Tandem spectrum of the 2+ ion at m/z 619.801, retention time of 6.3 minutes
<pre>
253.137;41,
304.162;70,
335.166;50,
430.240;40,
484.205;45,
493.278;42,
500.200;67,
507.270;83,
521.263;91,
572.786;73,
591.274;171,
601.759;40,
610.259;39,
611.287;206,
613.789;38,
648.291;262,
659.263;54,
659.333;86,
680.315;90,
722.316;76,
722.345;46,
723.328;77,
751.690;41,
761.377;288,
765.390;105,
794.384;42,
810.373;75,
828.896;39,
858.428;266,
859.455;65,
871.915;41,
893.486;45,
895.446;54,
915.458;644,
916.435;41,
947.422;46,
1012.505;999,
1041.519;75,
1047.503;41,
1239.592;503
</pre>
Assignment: PEPGPLGATDER [99%]
Modified residues: none
Formula: C52H83N15O20
Monoisotopic mass: 1237.5939 Da
Share of listed intensity explained: 57%
Measured neutral mass: 1237.587 Da
Fragment annotation:
304.162	y2
493.278	int PGPLGA
591.274	y5
611.287	precursor-NH3 2+
648.291	y6
761.377	y7
858.428	y8
915.458	y9
1012.505	y10

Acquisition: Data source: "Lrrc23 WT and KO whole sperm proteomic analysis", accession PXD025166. Sample source (organism): Mus musculus. Digestion protease: trypsin. Instrument: timsTOF Pro.